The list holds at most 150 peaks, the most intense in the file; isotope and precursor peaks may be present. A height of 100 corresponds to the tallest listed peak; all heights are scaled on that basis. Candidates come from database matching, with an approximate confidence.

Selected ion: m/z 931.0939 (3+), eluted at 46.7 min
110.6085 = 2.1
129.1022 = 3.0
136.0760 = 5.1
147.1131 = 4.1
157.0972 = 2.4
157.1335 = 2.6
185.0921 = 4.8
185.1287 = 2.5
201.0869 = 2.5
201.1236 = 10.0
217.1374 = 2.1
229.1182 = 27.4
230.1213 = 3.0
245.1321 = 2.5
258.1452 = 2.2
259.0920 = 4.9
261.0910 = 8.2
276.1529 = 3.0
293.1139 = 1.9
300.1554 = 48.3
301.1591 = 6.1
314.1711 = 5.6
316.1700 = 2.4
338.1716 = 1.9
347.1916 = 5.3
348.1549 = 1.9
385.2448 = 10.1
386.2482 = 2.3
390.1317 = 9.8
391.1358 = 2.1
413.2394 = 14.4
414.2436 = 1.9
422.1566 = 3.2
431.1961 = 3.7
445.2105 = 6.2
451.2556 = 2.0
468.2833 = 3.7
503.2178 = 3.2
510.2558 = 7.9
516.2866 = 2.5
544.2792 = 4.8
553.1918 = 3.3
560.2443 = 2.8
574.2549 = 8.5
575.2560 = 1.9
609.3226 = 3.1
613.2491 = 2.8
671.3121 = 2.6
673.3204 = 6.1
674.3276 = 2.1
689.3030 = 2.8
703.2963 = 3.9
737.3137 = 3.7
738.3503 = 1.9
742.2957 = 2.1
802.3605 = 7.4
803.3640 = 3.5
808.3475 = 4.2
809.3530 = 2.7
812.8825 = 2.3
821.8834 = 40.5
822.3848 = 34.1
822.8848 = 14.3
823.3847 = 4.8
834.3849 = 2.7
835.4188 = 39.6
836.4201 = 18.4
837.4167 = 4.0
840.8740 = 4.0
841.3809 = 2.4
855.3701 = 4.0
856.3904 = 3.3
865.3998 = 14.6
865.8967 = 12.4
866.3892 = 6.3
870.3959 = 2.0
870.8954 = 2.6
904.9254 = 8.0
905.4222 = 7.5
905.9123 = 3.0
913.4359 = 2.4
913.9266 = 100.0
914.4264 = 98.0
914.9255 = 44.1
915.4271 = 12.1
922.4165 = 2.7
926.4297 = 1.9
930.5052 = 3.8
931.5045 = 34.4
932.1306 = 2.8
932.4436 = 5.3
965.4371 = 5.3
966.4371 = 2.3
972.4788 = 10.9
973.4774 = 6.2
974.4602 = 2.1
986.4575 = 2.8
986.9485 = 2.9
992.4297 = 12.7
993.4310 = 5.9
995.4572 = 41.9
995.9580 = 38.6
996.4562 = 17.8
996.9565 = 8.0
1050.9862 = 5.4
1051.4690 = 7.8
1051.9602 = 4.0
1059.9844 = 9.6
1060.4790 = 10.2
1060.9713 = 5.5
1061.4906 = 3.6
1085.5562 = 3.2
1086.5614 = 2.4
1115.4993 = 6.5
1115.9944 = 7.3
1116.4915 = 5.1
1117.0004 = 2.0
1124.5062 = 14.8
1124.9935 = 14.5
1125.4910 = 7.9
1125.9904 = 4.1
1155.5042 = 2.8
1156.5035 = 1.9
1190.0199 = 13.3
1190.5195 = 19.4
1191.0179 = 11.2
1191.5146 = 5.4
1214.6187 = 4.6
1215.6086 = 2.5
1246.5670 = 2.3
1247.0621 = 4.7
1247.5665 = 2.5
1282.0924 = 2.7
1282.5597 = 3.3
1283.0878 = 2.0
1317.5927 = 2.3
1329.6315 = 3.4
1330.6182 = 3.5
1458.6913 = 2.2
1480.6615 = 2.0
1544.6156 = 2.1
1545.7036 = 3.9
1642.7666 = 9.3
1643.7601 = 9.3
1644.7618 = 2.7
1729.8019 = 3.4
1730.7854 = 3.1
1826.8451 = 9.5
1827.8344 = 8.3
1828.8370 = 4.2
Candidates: {"VEALMEEYPSPSEDELHPEVYAEK": "99%"}
PTMs: none | Chemical formula: C123H183N27O45S | Theoretical neutral mass: 2790.2582 Da | Backbone bonds with an ion: 21 of 23 | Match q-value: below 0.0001 | Measured neutral mass: 2790.260 Da | Residues the ladder does not order: V1-E2, P18-E19
Assignments:
129.1022 → y(1)-H2O
136.0760 → imm. Y
147.1131 → y(1)
157.0972 → internal PS-CO
157.1335 → internal AL-CO
185.0921 → internal PS
185.1287 → internal AL
201.0869 → internal EA
201.1236 → a(2)
217.1374 → internal LM-CO
229.1182 → b(2)
230.1213 → b(2) isotope
245.1321 → internal LM
258.1452 → y(2)-H2O
259.0920 → internal EE
261.0910 → internal ME
276.1529 → y(2)
293.1139 → internal EY
300.1554 → b(3)
301.1591 → b(3) isotope
314.1711 → internal EAL
316.1700 → internal ALM
347.1916 → y(3)
348.1549 → internal YPS
385.2448 → a(4)
386.2482 → a(4) isotope
390.1317 → internal MEE
391.1358 → internal MEE isotope
413.2394 → b(4)
414.2436 → b(4) isotope
422.1566 → internal EEY
445.2105 → internal EALM
503.2178 → internal LMEE
510.2558 → y(4)
516.2866 → a(5)
544.2792 → b(5)
609.3226 → y(5)
613.2491 → internal PSPSED
673.3204 → b(6)
674.3276 → b(6) isotope
802.3605 → b(7)
803.3640 → b(7) isotope
812.8825 → y(14)-H2O++
821.8834 → y(14)++
822.3848 → y(14)++ isotope
822.8848 → y(14)++ 2nd isotope
823.3847 → y(14)++ 3rd isotope
835.4188 → y(7)
836.4201 → y(7) isotope
837.4167 → y(7) 2nd isotope
856.3904 → y(15)-H2O++
865.3998 → y(15)++
865.8967 → y(15)++ isotope
904.9254 → y(16)-H2O++
905.4222 → y(16)-H2O++ isotope
913.9266 → y(16)++
914.4264 → y(16)++ isotope
914.9255 → y(16)++ 2nd isotope
915.4271 → y(16)++ 3rd isotope
965.4371 → b(8)
966.4371 → b(8) isotope
972.4788 → y(8)
973.4774 → y(8) isotope
986.4575 → y(17)-H2O++
995.4572 → y(17)++
995.9580 → y(17)++ isotope
996.4562 → y(17)++ 2nd isotope
996.9565 → y(17)++ 3rd isotope
1050.9862 → y(18)-H2O++
1051.4690 → y(18)-NH3++
1059.9844 → y(18)++
1060.4790 → y(18)++ isotope
1060.9713 → y(18)++ 2nd isotope
1085.5562 → y(9)
1086.5614 → y(9) isotope
1115.4993 → y(19)-H2O++
1115.9944 → y(19)-H2O++ isotope
1116.4915 → y(19)-H2O++ 2nd isotope
1117.0004 → y(19)-H2O++ 3rd isotope
1124.5062 → y(19)++
1190.0199 → y(20)++
1190.5195 → y(20)++ isotope
1191.0179 → y(20)++ 2nd isotope
1191.5146 → y(20)++ 3rd isotope
1214.6187 → y(10)
1246.5670 → b(11)
1247.5665 → b(11) isotope
1282.0924 → y(22)++
1329.6315 → y(11)
1458.6913 → y(12)
1545.7036 → y(13)
1642.7666 → y(14)
1643.7601 → y(14) isotope
1644.7618 → y(14) 2nd isotope
1729.8019 → y(15)
1826.8451 → y(16)
1827.8344 → y(16) isotope
1828.8370 → y(16) 2nd isotope

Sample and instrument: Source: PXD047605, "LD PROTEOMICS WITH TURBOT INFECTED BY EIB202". The sample comes from Scophthalmus maximus. The sample: material: liver lipid droplets; time: 48 hours post-injection; treatment: PBS injection (control). The digestion used trypsin. Instrument: Q Exactive HF, HCD.